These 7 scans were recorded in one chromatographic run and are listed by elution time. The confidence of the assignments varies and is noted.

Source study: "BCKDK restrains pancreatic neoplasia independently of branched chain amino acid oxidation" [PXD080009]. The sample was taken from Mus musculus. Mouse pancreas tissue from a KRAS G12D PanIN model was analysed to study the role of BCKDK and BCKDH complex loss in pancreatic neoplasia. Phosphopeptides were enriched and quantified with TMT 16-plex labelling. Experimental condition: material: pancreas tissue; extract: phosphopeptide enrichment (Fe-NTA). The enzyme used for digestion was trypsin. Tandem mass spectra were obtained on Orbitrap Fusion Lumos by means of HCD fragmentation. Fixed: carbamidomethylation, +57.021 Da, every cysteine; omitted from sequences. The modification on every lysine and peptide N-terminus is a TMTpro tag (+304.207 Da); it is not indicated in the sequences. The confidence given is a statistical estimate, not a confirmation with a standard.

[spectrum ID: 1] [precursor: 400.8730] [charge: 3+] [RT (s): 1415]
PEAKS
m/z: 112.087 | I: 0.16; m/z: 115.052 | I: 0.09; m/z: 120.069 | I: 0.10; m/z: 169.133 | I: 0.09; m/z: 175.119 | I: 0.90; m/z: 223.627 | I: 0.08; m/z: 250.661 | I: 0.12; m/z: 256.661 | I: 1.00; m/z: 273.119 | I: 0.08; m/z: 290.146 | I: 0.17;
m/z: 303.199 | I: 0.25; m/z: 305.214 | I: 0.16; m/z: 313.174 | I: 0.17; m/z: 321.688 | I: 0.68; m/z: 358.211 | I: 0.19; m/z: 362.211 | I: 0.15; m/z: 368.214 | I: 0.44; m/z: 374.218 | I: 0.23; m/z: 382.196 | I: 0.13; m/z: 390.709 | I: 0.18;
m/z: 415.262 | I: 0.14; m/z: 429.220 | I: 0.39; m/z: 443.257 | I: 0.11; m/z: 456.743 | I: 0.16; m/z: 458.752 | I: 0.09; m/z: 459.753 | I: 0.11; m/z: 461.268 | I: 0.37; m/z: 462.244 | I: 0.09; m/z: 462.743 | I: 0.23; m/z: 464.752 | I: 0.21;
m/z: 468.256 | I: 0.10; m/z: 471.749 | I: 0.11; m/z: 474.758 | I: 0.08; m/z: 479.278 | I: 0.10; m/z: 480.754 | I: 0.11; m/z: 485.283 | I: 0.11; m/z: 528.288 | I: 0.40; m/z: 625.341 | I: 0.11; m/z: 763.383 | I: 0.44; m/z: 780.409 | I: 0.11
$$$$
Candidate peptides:
1) SS(+79.97)PVRDR - moderate
2) S(+79.97)SPVRDR - very low
Taxon: Mus musculus
What each peak is, assuming the first: y1 = 175.119; y2 = 290.146; y3(2+) = 223.627; y5(2+) = 321.688; y2-NH3 = 273.119; y3-NH3 = 429.220; y4-NH3 = 528.288; y5-NH3 = 625.341; y5-NH3(2+) = 313.174; b2-H3PO4 = 461.268; prec-H3PO4(3+) = 368.214; internal PVRD = 468.256; immonium R-NH3 = 112.087; cleaved tag = 305.214

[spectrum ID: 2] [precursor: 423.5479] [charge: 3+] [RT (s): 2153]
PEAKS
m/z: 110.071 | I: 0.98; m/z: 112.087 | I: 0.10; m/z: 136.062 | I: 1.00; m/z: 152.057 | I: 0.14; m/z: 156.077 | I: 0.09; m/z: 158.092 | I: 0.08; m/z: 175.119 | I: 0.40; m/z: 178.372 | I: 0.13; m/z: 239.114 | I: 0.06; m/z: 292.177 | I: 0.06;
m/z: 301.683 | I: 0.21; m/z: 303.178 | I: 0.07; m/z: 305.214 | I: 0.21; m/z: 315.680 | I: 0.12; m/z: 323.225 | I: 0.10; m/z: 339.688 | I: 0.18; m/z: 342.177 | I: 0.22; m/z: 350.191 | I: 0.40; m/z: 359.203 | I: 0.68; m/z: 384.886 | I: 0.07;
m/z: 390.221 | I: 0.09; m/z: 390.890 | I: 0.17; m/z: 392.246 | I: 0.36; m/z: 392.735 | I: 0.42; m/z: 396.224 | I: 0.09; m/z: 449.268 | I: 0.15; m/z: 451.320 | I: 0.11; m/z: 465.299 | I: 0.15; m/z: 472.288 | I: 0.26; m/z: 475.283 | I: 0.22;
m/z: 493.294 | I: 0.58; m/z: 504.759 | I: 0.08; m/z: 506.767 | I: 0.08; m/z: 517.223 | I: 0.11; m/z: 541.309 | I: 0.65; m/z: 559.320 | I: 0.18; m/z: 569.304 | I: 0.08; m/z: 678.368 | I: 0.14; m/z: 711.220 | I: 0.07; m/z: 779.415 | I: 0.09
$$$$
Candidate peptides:
1) STHS(+79.97)LPSR - very high
Modified residues: phosphorylation on S4; Calculated mass: 1267.6247 Da; Mass error: -2.2 ppm; Backbone bonds with an ion: 6 of 7; Taxon: Mus musculus; Order not fixed by the main ion series: P6-S7
What each peak is: y1 = 175.119; y3 = 359.203; y4 = 472.288; b1 = 392.246; b2 = 493.294; b3(2+) = 315.680; y1-NH3 = 158.092; y3-NH3 = 342.177; y5-H3PO4 = 541.309; y6-H3PO4 = 678.368; y6-H3PO4(2+) = 339.688; y7-H3PO4 = 779.415; b2-H2O = 475.283; b4-H3PO4(2+) = 350.191; a2 = 465.299; prec-H3PO4(3+) = 390.890; internal TH = 239.114; immonium H = 110.071; immonium R-NH3 = 112.087; cleaved tag = 305.214

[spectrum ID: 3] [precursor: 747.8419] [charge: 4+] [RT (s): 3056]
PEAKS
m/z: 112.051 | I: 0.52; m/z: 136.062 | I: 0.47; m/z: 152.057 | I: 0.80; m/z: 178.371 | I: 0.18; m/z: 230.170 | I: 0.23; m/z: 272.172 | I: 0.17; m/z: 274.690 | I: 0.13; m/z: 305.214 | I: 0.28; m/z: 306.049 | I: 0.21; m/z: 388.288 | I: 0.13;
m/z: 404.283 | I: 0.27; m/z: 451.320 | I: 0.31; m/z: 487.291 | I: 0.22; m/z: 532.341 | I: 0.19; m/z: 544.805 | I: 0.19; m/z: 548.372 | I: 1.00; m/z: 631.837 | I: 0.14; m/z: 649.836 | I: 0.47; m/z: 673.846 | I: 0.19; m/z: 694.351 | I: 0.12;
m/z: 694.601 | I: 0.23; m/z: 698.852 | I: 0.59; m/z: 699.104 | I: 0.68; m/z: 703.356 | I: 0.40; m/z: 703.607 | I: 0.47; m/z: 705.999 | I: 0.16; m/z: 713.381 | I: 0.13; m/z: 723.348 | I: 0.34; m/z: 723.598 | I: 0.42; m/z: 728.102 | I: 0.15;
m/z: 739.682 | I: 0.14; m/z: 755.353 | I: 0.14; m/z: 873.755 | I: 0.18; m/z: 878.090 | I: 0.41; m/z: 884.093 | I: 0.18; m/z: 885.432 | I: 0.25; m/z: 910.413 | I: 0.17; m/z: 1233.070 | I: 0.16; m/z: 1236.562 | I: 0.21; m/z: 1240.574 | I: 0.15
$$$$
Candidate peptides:
1) VQS(+79.97)QEETRSDEEDRAS(+79.97)EPK - moderate
2) VQSQEETRS(+79.97)DEEDRAS(+79.97)EPK - very low
Taxon: Mus musculus
What each peak is, assuming the first: y1 = 451.320; y2 = 548.372; y2(2+) = 274.690; b1 = 404.283; b2 = 532.341; y6-H3PO4(2+) = 487.291; y7-H3PO4(2+) = 544.805; y9-H3PO4(2+) = 673.846; b13-H3PO4(2+) = 910.413; prec-H3PO4(4+) = 723.348; cleaved tag = 305.214; prec-H3PO4(4+) isotope = 723.598

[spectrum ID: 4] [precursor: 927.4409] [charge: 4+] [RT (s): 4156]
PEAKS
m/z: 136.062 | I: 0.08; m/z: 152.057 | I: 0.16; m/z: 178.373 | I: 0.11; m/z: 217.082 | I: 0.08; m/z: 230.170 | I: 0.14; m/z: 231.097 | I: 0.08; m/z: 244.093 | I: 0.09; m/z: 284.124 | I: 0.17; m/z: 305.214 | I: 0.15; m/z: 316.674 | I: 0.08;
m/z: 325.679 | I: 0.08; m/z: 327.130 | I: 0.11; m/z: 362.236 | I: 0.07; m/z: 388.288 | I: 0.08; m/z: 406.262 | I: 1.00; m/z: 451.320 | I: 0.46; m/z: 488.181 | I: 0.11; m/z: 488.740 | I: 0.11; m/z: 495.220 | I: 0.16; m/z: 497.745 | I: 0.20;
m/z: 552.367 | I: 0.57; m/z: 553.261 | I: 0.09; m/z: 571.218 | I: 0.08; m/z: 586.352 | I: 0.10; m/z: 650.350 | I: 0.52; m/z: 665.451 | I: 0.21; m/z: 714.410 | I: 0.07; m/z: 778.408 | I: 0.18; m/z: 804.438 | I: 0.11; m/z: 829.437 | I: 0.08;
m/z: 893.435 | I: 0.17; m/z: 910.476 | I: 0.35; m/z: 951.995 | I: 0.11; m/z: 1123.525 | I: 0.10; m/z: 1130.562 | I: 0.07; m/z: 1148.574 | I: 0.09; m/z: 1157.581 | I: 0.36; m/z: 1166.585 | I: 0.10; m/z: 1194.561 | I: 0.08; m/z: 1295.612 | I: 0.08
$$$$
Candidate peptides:
1) TPM(+15.99)QDTEATPGEQT(+79.97)PDRPQSGSGGSELTK - high
Modified residues: oxidation on M3 and phosphorylation on T14; Calculated mass: 3705.7326 Da; Mass error: +0.5 ppm; Backbone bonds with an ion: 12 of 28; Taxon: Mus musculus; Order not fixed by the main ion series: P2-M3, T6-E7, P10-T14, P15-D16, R17-E26
What each peak is: y1 = 451.320; y2 = 552.367; y3 = 665.451; y13(2+) = 804.438; y15(2+) = 910.476; b1 = 406.262; b3 = 650.350; b4 = 778.408; b5 = 893.435; b7 = 1123.525; b8 = 1194.561; b9 = 1295.612; y16-H3PO4(2+) = 951.995; y20-H3PO4(2+) = 1157.581; b3-CH4SO = 586.352; b4-CH4SO = 714.410; b5-CH4SO = 829.437; b8-CH4SO = 1130.562; internal DT = 217.082; internal TE = 231.097; internal QD = 244.093; internal PGE = 284.124; internal PM(+15.99)QD = 488.181; cleaved tag = 305.214

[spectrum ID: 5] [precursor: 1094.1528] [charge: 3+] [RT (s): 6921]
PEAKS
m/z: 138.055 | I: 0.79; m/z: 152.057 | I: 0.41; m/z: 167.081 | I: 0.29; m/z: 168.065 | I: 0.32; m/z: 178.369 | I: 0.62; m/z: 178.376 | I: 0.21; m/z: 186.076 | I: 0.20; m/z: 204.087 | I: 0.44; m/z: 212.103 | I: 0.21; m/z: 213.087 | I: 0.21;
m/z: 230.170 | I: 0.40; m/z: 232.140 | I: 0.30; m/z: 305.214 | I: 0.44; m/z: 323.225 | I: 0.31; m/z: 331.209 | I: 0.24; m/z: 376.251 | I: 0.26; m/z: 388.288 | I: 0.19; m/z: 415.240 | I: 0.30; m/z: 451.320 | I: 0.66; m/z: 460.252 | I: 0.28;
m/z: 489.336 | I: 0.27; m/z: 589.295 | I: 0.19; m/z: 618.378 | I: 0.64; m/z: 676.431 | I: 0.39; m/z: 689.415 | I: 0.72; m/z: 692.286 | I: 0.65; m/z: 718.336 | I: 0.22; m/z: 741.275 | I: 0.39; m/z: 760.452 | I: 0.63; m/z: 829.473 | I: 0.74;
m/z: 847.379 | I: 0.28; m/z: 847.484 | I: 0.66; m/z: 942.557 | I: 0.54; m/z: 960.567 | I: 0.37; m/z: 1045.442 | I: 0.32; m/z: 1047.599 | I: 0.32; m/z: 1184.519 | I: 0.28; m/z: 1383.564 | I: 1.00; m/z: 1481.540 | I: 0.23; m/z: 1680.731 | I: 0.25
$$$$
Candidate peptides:
1) ALEAASLSQQTPSLPGS(+79.97)DS(+79.97)EEEEEVGR - high
2) ALEAASLSQQT(+79.97)PSLPGSDS(+79.97)EEEEEVGR - very low
Modified residues: phosphorylation on S17 and phosphorylation on S19; Calculated mass: 3279.4394 Da; Mass error: -0.9 ppm; Backbone bonds with an ion: 14 of 26; Taxon: Mus musculus; Order not fixed by the main ion series: Q9-E20, G26-R27
What each peak is, assuming the first: y2 = 232.140; y3 = 331.209; y4 = 460.252; y5 = 589.295; y6 = 718.336; y7 = 847.379; b1 = 376.251; b2 = 489.336; b3 = 618.378; b4 = 689.415; b5 = 760.452; b6 = 847.484; b7 = 960.567; b8 = 1047.599; y9-H3PO4 = 1045.442; y13-H3PO4 = 1481.540; y13-H3PO4(2+) = 741.275; b6-H2O = 829.473; b7-H2O = 942.557; cleaved tag = 305.214

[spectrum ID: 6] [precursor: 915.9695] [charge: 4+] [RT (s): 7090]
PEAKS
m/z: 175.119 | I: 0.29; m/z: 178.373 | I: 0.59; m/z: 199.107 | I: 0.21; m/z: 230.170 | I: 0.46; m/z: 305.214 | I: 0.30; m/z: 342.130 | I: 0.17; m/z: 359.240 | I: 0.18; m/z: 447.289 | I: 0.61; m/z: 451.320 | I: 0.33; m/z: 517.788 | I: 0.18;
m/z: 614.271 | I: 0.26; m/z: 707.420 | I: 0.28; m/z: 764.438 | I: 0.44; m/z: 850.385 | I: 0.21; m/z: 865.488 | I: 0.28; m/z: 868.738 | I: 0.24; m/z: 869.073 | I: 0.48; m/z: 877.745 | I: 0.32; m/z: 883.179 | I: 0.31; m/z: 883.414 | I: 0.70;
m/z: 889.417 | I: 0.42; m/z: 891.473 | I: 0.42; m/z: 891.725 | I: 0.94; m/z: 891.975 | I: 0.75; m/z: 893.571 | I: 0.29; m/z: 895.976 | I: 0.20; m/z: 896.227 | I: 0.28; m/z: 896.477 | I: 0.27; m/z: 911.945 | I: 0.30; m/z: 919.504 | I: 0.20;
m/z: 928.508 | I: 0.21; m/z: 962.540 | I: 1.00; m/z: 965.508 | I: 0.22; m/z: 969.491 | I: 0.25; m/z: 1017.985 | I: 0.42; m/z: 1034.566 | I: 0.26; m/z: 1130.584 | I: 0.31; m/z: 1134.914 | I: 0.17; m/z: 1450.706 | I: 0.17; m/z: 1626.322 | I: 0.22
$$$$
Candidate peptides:
1) DDNSNLGGKTDEATGKT(+79.97)EAYLEAIR - very low
2) DDNSNLGGKTDEAT(+79.97)GKTEAYLEAIR - very low
3) DDNSNLGGKTDEATGKTEAY(+79.97)LEAIR - very low
4) DDNSNLGGKT(+79.97)DEATGKTEAYLEAIR - very low
What each peak is, assuming the first: y1 = 175.119; y3 = 359.240; y6 = 764.438; b5 = 850.385; y14-H3PO4(2+) = 919.504; prec-H3PO4(4+) = 891.473; cleaved tag = 305.214; prec-H3PO4(4+) isotope = 891.725; prec-H3PO4(4+) 2nd isotope = 891.975

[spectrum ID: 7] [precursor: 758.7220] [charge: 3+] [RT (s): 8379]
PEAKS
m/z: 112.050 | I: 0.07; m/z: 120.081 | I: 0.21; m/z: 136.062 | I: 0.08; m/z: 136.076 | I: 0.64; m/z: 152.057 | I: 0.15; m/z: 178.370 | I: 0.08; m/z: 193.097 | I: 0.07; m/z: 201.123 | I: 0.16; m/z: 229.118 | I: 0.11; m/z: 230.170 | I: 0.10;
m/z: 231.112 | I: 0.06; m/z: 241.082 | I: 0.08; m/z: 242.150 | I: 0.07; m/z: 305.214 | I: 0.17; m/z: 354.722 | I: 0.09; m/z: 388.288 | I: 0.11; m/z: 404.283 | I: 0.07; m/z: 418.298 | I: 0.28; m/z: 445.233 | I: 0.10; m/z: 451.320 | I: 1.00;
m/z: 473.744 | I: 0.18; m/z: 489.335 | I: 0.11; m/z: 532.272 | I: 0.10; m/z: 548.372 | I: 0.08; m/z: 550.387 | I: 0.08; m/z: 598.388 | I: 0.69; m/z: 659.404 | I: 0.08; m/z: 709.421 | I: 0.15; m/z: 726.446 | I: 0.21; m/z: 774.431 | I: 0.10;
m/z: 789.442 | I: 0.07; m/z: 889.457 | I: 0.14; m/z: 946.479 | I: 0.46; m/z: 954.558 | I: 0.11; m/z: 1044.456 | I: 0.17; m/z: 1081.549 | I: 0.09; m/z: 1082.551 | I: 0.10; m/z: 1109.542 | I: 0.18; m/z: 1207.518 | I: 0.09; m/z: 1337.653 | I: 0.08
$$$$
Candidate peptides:
1) LAS(+79.97)TDDGYIDLQFK - low
2) LAST(+79.97)DDGYIDLQFK - very low
Taxon: Mus musculus
What each peak is, assuming the first: y1 = 451.320; y2 = 598.388; y3 = 726.446; y5 = 954.558; b1 = 418.298; b2 = 489.335; b7 = 1044.456; b8 = 1207.518; y3-NH3 = 709.421; b4-H3PO4 = 659.404; b5-H3PO4 = 774.431; b6-H3PO4 = 889.457; b7-H3PO4 = 946.479; b8-H3PO4 = 1109.542; b10-H3PO4 = 1337.653; internal ID-CO = 201.123; internal ID = 229.118; internal LQ = 242.150; immonium F = 120.081; immonium Y = 136.076; cleaved tag = 305.214